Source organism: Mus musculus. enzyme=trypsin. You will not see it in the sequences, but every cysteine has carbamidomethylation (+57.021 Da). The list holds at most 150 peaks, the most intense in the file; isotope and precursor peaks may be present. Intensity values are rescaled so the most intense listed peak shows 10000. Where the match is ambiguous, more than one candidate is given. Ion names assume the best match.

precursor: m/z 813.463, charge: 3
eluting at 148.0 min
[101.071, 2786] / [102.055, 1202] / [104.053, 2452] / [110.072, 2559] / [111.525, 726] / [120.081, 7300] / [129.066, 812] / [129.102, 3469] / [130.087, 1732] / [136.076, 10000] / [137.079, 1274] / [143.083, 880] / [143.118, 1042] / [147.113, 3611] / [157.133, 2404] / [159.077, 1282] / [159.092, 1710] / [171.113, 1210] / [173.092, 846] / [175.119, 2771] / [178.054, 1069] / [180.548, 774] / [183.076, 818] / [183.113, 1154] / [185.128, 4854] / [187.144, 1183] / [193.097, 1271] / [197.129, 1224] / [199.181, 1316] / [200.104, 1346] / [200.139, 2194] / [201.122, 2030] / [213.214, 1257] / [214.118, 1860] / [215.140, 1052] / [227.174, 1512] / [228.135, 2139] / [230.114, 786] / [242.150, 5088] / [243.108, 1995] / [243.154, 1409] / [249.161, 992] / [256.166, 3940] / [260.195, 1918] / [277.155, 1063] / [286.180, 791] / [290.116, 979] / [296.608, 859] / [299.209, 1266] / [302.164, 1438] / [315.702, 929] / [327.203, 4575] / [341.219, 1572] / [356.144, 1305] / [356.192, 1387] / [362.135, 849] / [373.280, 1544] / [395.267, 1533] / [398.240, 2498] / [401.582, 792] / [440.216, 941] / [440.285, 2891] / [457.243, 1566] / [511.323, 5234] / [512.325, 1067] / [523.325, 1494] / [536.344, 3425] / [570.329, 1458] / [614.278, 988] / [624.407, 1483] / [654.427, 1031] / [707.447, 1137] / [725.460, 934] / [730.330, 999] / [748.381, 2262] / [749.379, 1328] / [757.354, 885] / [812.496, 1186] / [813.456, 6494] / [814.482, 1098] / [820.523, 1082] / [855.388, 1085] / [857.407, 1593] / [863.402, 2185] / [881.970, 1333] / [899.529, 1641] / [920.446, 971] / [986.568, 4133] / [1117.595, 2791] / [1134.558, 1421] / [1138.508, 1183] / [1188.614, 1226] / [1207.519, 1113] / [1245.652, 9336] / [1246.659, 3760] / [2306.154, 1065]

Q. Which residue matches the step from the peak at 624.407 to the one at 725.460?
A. The residue matching the gap of 101.053 is threonine (T), residue mass 101.048.

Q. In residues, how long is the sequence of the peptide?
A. The peptide is 23 residues long.

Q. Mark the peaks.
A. Q immonium 101.071, M immonium 104.053, internal-GA 129.066, y1-H2O 129.102, y1-NH3 130.087, Y immonium 136.076, Y immonium isotope 137.079, internal-AA 143.083, internal-IG-CO 143.118, y1 147.113, a2 157.133, internal-IG 171.113, b2 185.128, y3^2+ 187.144, internal-IT-H2O 197.129, internal-II-CO 199.181, internal-NI-CO 200.139, internal-AAA 214.118, internal-IT 215.140, internal-II 227.174, internal-NI 228.135, internal-LQ 242.150, internal-QN 243.108, internal-LQ isotope 243.154, internal-YL-CO 249.161, b3 256.166, y2 260.195, internal-YL 277.155, internal-AMS 290.116, a4 299.209, b4 327.203, internal-LQN 356.192, y3 373.280, y6-NH3^2+ 398.240, internal-YLY 440.216, b5 440.285, internal-TLQN 457.243, b6 511.323, b6 isotope 512.325, y4 536.344, b7 624.407, b8-H2O 707.447, b8 725.460, prec^3+ 813.456, b9-H2O 820.523, y7 899.529, y9 1117.595, y11 1245.652, y11 isotope 1246.659

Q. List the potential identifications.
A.
* LAAALAITLQNIGAMSSYLYIIK - high

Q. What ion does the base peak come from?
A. The peak at m/z 136.076 comes from Y immonium, that is, the immonium ion of tyrosine.

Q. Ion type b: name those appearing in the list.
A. b2, b3, b4, b5, b6, b7 and b8.

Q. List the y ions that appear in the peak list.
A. y1, y2, y3, y4, y7, y9 and y11.